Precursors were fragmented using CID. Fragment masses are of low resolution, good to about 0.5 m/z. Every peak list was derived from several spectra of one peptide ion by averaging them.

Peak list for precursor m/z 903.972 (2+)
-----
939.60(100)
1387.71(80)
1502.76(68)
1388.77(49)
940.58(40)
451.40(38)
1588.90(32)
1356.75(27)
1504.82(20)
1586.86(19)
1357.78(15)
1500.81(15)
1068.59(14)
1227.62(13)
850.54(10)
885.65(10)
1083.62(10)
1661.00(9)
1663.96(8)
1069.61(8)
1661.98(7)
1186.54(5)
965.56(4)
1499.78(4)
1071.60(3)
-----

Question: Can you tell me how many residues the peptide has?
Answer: It contains 10 residues.

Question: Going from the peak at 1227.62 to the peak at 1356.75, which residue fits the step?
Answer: The observed gap, 129.13, agrees with the residue mass of glutamate (E), 129.04.

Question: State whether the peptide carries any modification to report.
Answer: Yes. Modification entry: an iTRAQ 8-plex tag on the N-terminus and an iTRAQ 8-plex tag on K10.

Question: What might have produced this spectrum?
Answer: {"(itraq8)-DGVYEPDFEK(itraq8)": "99%"}

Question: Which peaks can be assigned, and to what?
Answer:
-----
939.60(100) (y5)
1387.71(80) (y9)
1502.76(68) (?)
1388.77(49) (y9 iso1)
940.58(40) (y5 iso1)
451.40(38) (y1)
1588.90(32) (?)
1356.75(27) (b9)
1504.82(20) (?)
1586.86(19) (?)
1357.78(15) (b9 iso1)
1500.81(15) (?)
1068.59(14) (y6)
1227.62(13) (b8)
850.54(10) (b5-H2O)
885.65(10) (?)
1083.62(10) (?)
1661.00(9) (?)
1663.96(8) (?)
1069.61(8) (y6 iso1)
1661.98(7) (?)
1186.54(5) (?)
965.56(4) (b6)
1499.78(4) (?)
1071.60(3) (?)
-----

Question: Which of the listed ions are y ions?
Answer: y1, y5, y6 and y9.